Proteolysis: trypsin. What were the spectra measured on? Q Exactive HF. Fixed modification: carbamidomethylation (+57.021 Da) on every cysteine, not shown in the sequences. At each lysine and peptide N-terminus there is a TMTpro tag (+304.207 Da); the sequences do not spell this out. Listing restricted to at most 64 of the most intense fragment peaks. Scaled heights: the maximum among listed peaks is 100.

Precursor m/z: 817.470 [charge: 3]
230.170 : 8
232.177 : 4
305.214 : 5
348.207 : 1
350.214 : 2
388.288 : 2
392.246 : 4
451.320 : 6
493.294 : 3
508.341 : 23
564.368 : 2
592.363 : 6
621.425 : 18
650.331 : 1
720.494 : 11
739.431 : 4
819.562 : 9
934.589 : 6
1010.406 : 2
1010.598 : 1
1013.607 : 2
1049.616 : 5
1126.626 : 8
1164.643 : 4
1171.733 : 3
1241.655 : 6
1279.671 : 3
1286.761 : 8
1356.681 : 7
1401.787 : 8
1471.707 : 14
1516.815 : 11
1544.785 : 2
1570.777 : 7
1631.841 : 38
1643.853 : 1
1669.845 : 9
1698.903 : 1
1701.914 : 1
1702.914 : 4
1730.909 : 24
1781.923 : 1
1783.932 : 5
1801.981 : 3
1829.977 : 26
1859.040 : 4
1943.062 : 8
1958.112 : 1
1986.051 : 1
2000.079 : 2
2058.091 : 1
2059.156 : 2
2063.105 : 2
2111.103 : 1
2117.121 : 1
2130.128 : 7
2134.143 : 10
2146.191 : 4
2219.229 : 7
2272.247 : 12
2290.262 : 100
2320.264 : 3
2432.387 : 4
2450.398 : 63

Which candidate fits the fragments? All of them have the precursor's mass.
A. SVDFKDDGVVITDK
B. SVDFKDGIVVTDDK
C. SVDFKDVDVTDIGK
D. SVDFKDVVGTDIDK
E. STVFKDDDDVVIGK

Best fit: E
Count of matched b and y ions: 4 for A, 4 for B, 8 for C, 4 for D and 25 for E.

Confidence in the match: 99%
Peak identities: whole tag (305.214), b1 (392.246), y1 (451.320), b2 (493.294), y2 (508.341), a3 (564.368), b3 (592.363), y3 (621.425), y4 (720.494), b4 (739.431), y5 (819.562), y6 (934.589), y7 (1049.616), y8 (1164.643), b5 (1171.733), y9 (1279.671), b6 (1286.761), b7 (1401.787), b8 (1516.815), b9 (1631.841), a10 (1702.914), b10 (1730.909), a11 (1801.981), b11 (1829.977), y11 (1859.040), b12 (1943.062), y12 (1958.112), b13 (2000.079), y13 (2059.156), parent (2450.398)